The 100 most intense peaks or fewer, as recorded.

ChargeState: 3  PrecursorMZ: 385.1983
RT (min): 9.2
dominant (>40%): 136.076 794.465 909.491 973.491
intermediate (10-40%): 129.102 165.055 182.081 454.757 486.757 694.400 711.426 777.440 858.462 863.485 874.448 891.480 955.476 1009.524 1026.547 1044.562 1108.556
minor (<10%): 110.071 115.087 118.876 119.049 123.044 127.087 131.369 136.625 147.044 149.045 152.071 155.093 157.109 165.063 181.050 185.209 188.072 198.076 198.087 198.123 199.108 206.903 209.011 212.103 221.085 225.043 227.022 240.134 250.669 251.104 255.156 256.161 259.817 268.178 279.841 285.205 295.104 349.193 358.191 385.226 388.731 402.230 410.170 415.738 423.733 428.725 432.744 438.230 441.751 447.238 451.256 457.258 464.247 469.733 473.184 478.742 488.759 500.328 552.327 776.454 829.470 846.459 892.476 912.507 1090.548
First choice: RKSKPNM[+15.9949]NY (firm)
Mods: oxidation on M7
Molecular formula: C48H80N16O15S
Matched intensity: 35%
Marked peaks:
- 136.076: imm(Y)
- 182.081: y_1
- 250.669: b_4(2+)
- 268.178: b_2-NH3
- 285.205: b_2
- 473.184: internal PNM[+15.9949]N
- 486.757: b_8(2+)
- 500.328: b_4
- 694.400: b_6-NH3
- 711.426: b_6
- 794.465: b_7-CH4SO
- 858.462: b_7
- 955.476: b_8-NH3

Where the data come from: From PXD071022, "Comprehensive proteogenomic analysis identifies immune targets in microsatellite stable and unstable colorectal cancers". Taxonomy: Homo sapiens. Recorded for this sample: material: primary tumor tissue (colon); clinical group: colorectal adenocarcinoma; extract: HLA class I peptides (W6/32 immunoprecipitation). Measurement was carried out with no protease digestion. MS instrument: Orbitrap Ascend.